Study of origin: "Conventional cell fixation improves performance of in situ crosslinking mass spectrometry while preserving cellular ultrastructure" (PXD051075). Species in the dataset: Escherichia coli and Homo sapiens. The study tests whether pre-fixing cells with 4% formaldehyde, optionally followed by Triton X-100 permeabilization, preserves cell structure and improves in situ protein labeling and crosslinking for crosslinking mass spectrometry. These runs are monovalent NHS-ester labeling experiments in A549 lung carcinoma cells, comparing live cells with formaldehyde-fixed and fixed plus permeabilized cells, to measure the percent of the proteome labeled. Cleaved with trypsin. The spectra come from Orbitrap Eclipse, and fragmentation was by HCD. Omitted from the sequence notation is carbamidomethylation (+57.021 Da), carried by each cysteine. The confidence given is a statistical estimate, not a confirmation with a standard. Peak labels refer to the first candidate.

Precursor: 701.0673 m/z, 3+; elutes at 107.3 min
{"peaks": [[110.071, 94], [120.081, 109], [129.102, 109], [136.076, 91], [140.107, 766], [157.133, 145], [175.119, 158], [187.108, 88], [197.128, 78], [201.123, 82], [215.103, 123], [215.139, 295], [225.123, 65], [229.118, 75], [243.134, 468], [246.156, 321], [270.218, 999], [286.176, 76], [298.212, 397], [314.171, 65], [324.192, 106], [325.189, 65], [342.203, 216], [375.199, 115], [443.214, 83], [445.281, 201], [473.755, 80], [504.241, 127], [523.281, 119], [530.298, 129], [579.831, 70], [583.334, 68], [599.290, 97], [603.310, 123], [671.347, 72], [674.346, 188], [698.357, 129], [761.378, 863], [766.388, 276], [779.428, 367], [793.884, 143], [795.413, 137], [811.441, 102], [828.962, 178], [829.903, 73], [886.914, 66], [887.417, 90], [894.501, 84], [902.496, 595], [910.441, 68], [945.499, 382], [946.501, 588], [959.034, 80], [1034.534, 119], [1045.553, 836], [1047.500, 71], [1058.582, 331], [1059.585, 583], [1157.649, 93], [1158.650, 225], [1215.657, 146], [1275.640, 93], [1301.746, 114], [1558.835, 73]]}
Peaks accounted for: [(110.07, "immonium H"), (120.08, "immonium F"), (157.13, "a_1"), (175.12, "y_1"), (201.12, "int(VT)"), (246.16, "y_2"), (270.22, "a_2"), (286.18, "int(TK(prop))"), (298.21, "b_2"), (445.28, "b_3"), (523.28, "y_9++"), (599.29, "y_5"), (698.36, "y_6"), (779.43, "y_14++"), (811.44, "y_7"), (828.96, "y_15++"), (902.50, "y_16++"), (959.03, "y_17++"), (1045.55, "y_9"), (1215.66, "y_11")]
Top hit: K(prop)IFVGTK(prop)GIPHLVTHDAR
ID confidence: probable, 90%
Modified residues: propionylation on K1 and propionylation on K7
Monoisotopic mass: 2100.1844 Da
Explained intensity: 39%
Backbone bonds with an ion: 11 of 17
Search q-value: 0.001
Taxon: Homo sapiens
Measured neutral mass: 2100.180 Da
Order not fixed by the main ion series: G5-K7, G8-I9, P10-H11, T14-D16